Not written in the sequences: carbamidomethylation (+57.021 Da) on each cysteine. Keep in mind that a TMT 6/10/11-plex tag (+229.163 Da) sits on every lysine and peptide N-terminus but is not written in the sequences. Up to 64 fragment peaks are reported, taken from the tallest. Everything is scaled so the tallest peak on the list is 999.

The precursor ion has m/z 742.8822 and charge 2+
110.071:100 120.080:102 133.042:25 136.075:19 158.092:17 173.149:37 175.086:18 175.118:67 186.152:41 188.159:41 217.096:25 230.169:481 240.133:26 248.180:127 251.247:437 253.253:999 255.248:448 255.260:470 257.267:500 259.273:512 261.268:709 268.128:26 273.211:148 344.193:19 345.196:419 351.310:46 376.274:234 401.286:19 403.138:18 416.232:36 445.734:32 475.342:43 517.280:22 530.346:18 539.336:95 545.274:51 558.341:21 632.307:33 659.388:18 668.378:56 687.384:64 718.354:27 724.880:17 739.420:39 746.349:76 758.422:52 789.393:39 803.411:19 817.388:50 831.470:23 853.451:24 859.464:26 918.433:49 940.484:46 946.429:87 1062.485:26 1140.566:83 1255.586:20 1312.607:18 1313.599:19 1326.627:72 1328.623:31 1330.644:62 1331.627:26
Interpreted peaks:
- 376.274: y1
- 539.336: y2
- 668.378: y3
- 739.420: y4
- 853.451: y5
- 940.484: y6
- 1140.566: y8
- 345.196: b1
- 416.232: b2
- 545.274: b3
- 632.307: b4
- 746.349: b5
- 817.388: b6
- 946.429: b7
- 517.280: a3
- 718.354: a5
- 789.393: a6
- 918.433: a7
- 136.075: Y immonium
- 230.169: tag ion
Putative peptide: N(+0.98)AESNAEYK
Est. probability: 99%
Modifications: deamidation on N1
Protein's organism: Mytilus galloprovincialis
Precursor neutral mass: 1483.750 Da

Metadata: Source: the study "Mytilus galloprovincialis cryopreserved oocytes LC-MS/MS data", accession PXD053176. Organism of origin: Mytilus galloprovincialis. For digestion, trypsin was used. The peptides were measured on LTQ Orbitrap Elite.